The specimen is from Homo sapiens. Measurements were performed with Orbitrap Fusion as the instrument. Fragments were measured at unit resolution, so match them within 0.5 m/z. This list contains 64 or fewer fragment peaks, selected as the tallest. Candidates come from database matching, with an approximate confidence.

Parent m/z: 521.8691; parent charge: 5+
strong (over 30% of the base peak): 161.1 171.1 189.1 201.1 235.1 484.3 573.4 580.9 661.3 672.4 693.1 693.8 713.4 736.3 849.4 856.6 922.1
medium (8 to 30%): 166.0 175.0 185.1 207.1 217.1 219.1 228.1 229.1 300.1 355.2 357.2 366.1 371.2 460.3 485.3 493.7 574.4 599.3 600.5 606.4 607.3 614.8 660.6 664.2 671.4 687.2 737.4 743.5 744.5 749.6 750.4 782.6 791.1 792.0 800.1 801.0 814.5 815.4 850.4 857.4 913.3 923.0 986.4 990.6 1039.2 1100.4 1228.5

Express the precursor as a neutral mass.
By the relation M = (m/z − 1.00728) × 5, M is 2604.309 Da.

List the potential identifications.
AVSTGLPHMIQELQNHIHDEGLR(+10.01) (very high, 99%)

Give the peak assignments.
| m/z | ion |
|---|---|
| 185.1 | y1 |
| 355.2 | y3 |
| 484.3 | y4 |
| 599.3 | y5 |
| 300.1 | y5(2+) |
| 736.3 | y6 |
| 849.4 | y7 |
| 986.4 | y8 |
| 493.7 | y8(2+) |
| 1100.4 | y9 |
| 1228.5 | y10 |
| 614.8 | y10(2+) |
| 671.4 | y11(2+) |
| 800.1 | y13(2+) |
| 856.6 | y14(2+) |
| 922.1 | y15(2+) |
| 990.6 | y16(2+) |
| 1039.2 | y17(2+) |
| 693.1 | y17(3+) |
| 171.1 | b2 |
| 485.3 | y4 iso1 |
| 737.4 | y6 iso1 |
| 850.4 | y7 iso1 |

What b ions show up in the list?
b2.

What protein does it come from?
Cullin-2 (CUL2, Q13617), residues 303 to 325.